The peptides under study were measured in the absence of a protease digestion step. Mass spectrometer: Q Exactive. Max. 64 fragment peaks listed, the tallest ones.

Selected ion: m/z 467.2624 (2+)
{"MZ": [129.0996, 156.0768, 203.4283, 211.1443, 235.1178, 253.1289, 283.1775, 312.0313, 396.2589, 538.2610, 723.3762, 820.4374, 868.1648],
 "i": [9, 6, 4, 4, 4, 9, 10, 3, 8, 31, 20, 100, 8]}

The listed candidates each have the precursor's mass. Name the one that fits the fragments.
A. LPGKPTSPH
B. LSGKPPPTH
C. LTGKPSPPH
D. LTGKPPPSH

The answer is LPGKPTSPH, option A. Number of matched b and y ions: 7 for A, 2 for B, 3 for C and 2 for D.

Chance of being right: 99%
Peak labels: 156.0768 [y1], 253.1289 [y2], 538.2610 [y5], 723.3762 [y7], 820.4374 [y8], 211.1443 [b2], 396.2589 [b4], 235.1178 [y2-18], 283.1775 [int(PGK)]